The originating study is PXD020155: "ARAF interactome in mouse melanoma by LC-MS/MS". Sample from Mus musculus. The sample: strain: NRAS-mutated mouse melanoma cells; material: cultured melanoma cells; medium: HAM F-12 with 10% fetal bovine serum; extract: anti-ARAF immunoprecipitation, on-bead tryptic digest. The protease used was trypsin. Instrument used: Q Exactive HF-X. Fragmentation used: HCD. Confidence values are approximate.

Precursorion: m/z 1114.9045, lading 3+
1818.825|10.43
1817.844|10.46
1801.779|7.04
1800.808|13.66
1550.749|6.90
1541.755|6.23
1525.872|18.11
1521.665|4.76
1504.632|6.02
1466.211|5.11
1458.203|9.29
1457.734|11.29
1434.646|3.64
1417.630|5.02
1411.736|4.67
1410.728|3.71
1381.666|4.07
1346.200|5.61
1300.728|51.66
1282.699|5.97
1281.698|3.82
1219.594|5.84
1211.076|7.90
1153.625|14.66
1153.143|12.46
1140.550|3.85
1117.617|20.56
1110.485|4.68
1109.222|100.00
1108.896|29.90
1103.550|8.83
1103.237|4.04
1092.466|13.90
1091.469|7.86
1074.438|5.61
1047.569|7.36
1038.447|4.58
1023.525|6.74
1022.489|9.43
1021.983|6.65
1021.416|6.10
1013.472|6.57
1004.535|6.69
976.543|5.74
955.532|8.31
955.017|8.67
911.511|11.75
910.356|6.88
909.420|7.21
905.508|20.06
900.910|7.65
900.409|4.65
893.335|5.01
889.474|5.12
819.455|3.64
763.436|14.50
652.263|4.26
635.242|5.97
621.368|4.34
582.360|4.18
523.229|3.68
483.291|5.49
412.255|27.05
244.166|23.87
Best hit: QEQHEEEKAPEVSPAQPKPGVAAPPEVAPAPK
Conf.: 99%
Formula: C147H232N40O49
Calculated mass: 3341.6892 Da
Precursor mass error: +0.7 ppm
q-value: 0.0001
Protein's organism: Mus musculus
Precursor neutral mass: 3341.692 Da
Residues the ladder does not order: Q1-H4, P10-V12, P14-Q16, P17-K18, P19-V21, P24-E26, P29-A30, P31-K32
Labelled peaks:
m/z 244.166: y(2) +PK
m/z 412.255: y(4) +PA
m/z 483.291: y(5) +A
m/z 582.360: y(6) +V
m/z 905.508: y(9) +PPE
m/z 976.543: y(10) +A
m/z 1047.569: y(11) +A
m/z 1300.728: y(14) +PGV
m/z 1525.872: y(16) +PK
m/z 763.436: y(16)++
m/z 911.511: y(19)++ +PAQ
m/z 955.017: y(20)++ +S
m/z 1117.617: y(23)++ +PEV
m/z 1153.143: y(24)++ +A
m/z 1281.698: y(26)++ +EK
m/z 1346.200: y(27)++ +E
m/z 1410.728: y(28)++ +E
m/z 523.229: b(4)
m/z 652.263: b(5) +E
m/z 910.356: b(7) +EE
m/z 1038.447: b(8) +K
m/z 1434.646: b(12)
m/z 1521.665: b(13) +S
m/z 1817.844: b(16) +PAQ
m/z 909.420: b(16)++
m/z 1021.983: b(18)++ +PK
m/z 1219.594: b(23)++
m/z 1466.211: b(28)++
m/z 1282.699: y(14)-H2O
m/z 635.242: b(5)-NH3
m/z 893.335: b(7)-NH3
m/z 1021.416: b(8)-NH3
m/z 1091.469: b(9)-H2O
m/z 1092.466: b(9)-NH3
m/z 1417.630: b(12)-NH3
m/z 1504.632: b(13)-NH3
m/z 1800.808: b(16)-NH3
m/z 900.409: b(16)-H2O++
m/z 900.910: b(16)-NH3++
m/z 1013.472: b(18)-NH3++
m/z 1211.076: b(23)-NH3++
m/z 1457.734: b(28)-NH3++
m/z 1541.755: b(30)-NH3++
m/z 1108.896: prec-H2O+++
m/z 1109.222: prec-NH3+++
m/z 1022.489: b(18)++ iso1